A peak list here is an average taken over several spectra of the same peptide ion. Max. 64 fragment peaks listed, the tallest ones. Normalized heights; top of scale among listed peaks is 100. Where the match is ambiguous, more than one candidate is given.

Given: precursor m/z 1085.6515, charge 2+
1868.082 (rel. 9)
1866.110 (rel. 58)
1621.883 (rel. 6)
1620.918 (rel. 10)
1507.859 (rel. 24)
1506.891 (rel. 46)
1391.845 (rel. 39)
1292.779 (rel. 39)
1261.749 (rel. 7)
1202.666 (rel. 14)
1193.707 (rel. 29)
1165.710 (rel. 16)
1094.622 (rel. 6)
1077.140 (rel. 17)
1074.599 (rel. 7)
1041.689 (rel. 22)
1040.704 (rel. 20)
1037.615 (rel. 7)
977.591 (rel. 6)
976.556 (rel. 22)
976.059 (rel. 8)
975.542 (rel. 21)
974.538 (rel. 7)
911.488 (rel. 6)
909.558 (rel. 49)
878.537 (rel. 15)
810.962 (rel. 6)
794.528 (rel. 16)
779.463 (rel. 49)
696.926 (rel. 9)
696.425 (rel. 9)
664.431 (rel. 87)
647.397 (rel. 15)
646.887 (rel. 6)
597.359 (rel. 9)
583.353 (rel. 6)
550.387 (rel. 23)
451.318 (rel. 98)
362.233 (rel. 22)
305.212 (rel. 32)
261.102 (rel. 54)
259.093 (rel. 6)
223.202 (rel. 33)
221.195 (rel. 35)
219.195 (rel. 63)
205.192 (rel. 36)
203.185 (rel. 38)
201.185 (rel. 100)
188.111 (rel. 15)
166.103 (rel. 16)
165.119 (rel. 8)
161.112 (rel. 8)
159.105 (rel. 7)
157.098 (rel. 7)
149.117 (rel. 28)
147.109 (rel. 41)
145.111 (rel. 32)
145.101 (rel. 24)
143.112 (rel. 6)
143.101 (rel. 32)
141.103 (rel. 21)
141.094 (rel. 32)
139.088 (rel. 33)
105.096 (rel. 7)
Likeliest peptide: (itraq8)-GK(itraq8)DQGVVVN(deam)NVK(itraq8) (near certain, 99%)
Mods: an iTRAQ 8-plex tag on the N-terminus, an iTRAQ 8-plex tag on K2, deamidation on N9 and an iTRAQ 8-plex tag on K12; Theoretical neutral mass: 2169.2885 Da; Intensity explained: 42%; Residues the ladder does not order: G5-V6
Annotation:
451.32: y1
664.43: y3
909.56: b3
779.46: y4
1506.89: b9
1292.78: b7
1391.85: b8
305.21: cleaved tag
1193.71: b6
550.39: y2
362.23: b1
1077.14: prec-NH3^2
1165.71: a6
794.53: b2
878.54: y5
647.40: y3-NH3
1620.92: b10
597.36: b6^2
696.93: b8^2 13C
696.43: b8^2
1037.62: b4
1261.75: y9
810.96: b10^2
977.59: y6
646.89: b7^2

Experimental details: The analysed material came from Escherichia coli. Acquired with HCD fragmentation.